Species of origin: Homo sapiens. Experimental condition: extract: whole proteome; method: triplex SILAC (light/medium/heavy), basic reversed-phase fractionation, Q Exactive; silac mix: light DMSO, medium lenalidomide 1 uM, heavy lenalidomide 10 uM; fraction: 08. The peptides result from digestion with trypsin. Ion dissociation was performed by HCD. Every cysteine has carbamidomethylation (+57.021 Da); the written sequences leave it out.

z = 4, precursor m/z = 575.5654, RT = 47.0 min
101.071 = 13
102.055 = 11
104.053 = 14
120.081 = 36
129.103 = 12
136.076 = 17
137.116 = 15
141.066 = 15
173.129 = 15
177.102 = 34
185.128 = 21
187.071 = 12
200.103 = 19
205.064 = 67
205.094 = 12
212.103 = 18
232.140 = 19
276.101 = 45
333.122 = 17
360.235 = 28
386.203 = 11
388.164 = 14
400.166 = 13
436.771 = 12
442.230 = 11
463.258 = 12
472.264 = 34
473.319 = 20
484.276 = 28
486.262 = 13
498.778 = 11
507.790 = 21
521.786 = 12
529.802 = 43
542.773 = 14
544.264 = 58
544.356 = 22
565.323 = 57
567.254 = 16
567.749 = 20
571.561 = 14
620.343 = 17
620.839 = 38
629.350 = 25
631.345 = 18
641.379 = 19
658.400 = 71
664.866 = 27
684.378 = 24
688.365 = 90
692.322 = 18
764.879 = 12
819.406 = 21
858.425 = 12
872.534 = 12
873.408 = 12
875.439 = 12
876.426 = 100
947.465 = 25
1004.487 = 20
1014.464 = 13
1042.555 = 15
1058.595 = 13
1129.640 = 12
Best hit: LREKEDSLAQAGETINALKGR (confident)
Molecular formula: C96H167N31O34; Calculated monoisotopic mass: 2298.2292 Da; Matched intensity: 35%; Source protein: Mitotic spindle assembly checkpoint protein MAD1 (MAD1L1, Q9Y6D9); Precursor neutral mass: 2298.232 Da
Labelled peaks:
101.071 = 13 Q immonium
102.055 = 11 E immonium
104.053 = 14 ?
120.081 = 36 ?
129.103 = 12 ?
136.076 = 17 ?
137.116 = 15 ?
141.066 = 15 ?
173.129 = 15 ?
177.102 = 34 ?
185.128 = 21 ?
187.071 = 12 ?
200.103 = 19 ?
205.064 = 67 ?
205.094 = 12 ?
212.103 = 18 ?
232.140 = 19 y2
276.101 = 45 ?
333.122 = 17 ?
360.235 = 28 y3
386.203 = 11 b6^2+
388.164 = 14 ?
400.166 = 13 ?
436.771 = 12 y8^2+
442.230 = 11 ?
463.258 = 12 ?
472.264 = 34 ?
473.319 = 20 y4
484.276 = 28 ?
486.262 = 13 b8^2+
498.778 = 11 ?
507.790 = 21 ?
521.786 = 12 b9^2+
529.802 = 43 y10^2+
542.773 = 14 ?
544.264 = 58 ?
544.356 = 22 y5
565.323 = 57 y11^2+
567.254 = 16 ?
567.749 = 20 ?
571.561 = 14 ?
620.343 = 17 y12-H2O^2+
620.839 = 38 y12-NH3^2+
629.350 = 25 y12^2+
631.345 = 18 ?
641.379 = 19 y6-NH3
658.400 = 71 y6
664.866 = 27 y13^2+
684.378 = 24 ?
688.365 = 90 ?
692.322 = 18 ?
764.879 = 12 b14^2+
819.406 = 21 ?
858.425 = 12 b7
872.534 = 12 y8
873.408 = 12 ?
875.439 = 12 ?
876.426 = 100 ?
947.465 = 25 ?
1004.487 = 20 ?
1014.464 = 13 ?
1042.555 = 15 b9
1058.595 = 13 y10
1129.640 = 12 y11